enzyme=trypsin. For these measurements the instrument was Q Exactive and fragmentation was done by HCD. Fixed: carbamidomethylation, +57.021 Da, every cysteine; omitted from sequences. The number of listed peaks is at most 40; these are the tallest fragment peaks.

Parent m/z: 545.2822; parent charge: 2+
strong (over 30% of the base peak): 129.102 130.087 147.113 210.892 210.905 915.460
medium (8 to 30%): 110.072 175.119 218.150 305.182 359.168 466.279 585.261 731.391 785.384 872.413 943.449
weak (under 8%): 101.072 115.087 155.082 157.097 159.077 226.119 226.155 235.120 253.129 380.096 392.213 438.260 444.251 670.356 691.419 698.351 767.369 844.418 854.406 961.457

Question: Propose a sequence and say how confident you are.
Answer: SDRPELSSAK
Reliability: 99%

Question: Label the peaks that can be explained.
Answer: 129.102 y1-H2O; 147.113 y1; 130.087 y1-NH3; 218.150 y2; 943.449 b9; 585.261 b5; 872.413 b8; 359.168 b3; 305.182 y3; 731.391 y7; 785.384 b7; 844.418 a8; 444.251 y8++; 854.406 b8-H2O; 159.077 int(SA); 392.213 y4; 698.351 b6; 670.356 a6; 767.369 b7-H2O

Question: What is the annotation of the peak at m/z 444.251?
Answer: At m/z 444.251: y8++, corresponding to the last 8 residues (RPELSSAK), charge 2+.

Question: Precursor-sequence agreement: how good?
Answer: Using the theoretical m/z of 545.2804, one obtains an error of +3.3 ppm.

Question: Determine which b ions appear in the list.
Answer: b3, b5, b6, b7, b8 and b9.

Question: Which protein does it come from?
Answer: Electron transfer flavoprotein alpha/beta-subunit N-terminal domain-containing protein (BOX15_Mlig014121g3, A0A267G3A3), residues 273 to 282; the same sequence is also encoded elsewhere (other genes: 2).